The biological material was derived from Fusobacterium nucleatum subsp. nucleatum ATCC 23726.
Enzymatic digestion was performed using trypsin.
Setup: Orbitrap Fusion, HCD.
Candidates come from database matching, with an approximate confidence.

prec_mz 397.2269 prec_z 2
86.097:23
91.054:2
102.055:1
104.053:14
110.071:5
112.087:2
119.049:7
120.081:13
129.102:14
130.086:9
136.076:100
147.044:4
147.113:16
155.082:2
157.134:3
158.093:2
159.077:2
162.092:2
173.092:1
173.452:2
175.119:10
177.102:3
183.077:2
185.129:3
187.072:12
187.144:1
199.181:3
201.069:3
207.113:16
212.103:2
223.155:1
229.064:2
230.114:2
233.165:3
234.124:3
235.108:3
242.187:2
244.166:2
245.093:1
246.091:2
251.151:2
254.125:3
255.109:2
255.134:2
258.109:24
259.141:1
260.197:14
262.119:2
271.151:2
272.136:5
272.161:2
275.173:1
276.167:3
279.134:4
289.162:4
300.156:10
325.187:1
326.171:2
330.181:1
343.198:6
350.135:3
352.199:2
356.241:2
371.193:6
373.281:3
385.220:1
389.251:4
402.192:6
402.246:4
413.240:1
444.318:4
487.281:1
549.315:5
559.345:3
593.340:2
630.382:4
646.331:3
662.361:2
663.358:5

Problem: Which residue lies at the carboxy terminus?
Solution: K, that is, lysine.

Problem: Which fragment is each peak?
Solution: 147.113 y1 +K, 260.197 y2 +L, 373.281 y3 +L, 444.318 y4 +A, 559.345 y5 +D, 630.382 y6 +A, 235.108 b2 +YA, 350.135 b3 +D, 129.102 y1-H2O, 130.086 y1-NH3, 242.187 y2-H2O, 207.113 a2, 157.134 internal AL-CO, 159.077 internal AD-CO, 185.129 internal AL, 187.072 internal AD, 258.109 internal ADA, 300.156 internal DAL, 371.193 internal ADAL, 413.240 internal DALL, 86.097 Imm-L/I, 136.076 Imm-Y

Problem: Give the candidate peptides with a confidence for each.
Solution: YADALLK
How sure: secure
Next best: nothing close